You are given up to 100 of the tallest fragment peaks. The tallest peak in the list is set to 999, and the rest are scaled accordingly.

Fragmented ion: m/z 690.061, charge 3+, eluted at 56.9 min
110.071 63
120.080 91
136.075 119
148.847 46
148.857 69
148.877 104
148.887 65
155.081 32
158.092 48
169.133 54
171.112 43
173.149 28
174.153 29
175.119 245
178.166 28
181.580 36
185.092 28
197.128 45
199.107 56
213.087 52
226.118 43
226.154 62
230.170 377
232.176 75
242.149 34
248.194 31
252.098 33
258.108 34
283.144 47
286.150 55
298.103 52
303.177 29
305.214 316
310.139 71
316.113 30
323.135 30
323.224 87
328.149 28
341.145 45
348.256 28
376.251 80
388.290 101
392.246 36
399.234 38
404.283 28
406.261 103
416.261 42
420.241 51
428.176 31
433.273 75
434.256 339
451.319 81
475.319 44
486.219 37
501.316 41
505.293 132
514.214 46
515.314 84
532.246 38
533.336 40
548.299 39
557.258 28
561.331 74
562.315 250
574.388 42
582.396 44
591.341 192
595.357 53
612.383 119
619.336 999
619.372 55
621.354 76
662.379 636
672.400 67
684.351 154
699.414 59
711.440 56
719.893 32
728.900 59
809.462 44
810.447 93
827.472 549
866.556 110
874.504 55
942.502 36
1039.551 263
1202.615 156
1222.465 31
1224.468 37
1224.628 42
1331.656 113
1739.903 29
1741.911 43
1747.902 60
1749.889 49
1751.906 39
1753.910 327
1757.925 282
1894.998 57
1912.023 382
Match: (tmtpro)-K(tmtpro)EYPDQSPVLQR 99%
PTMs: a TMTpro tag on the N-terminus and a TMTpro tag on K1
Calculated monoisotopic mass: 2067.1610 Da
Matched intensity: 28%
Source protein: Receptor-interacting serine/threonine-protein kinase 1 (Ripk1, Q60855)
Organism: Mus musculus
Order not shown by the fragments: P8-V9
Peak identities: 175.12 y1 | 303.18 y2 | 416.26 y3 | 612.38 y5 | 699.41 y6 | 827.47 y7 | 942.50 y8 | 1039.55 y9 | 1202.62 y10 | 1331.66 y11 | 866.56 b2 | 515.31 b3(2+) | 621.35 b5(2+) | 728.90 b7(2+) | 158.09 y1-NH3 | 286.15 y2-NH3 | 399.23 y3-NH3 | 595.36 y5-NH3 | 809.46 y7-H2O | 810.45 y7-NH3 | 719.89 b7-H2O(2+) | 874.50 b10-H2O(2+) | 341.15 internal-PDQ | 428.18 internal-PDQS | 136.08 imm Y | 305.21 whole tag

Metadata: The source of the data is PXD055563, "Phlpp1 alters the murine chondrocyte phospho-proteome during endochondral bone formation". The sample derives from Mus musculus. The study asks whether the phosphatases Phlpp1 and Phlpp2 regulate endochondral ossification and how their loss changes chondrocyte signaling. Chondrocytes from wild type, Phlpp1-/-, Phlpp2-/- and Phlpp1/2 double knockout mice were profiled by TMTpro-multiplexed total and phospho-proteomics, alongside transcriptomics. Conditions of this sample: material: chondrocytes; extract: total protein (unenriched); fraction: 05. Cleaved with trypsin. Instrument of acquisition: Orbitrap Fusion Lumos.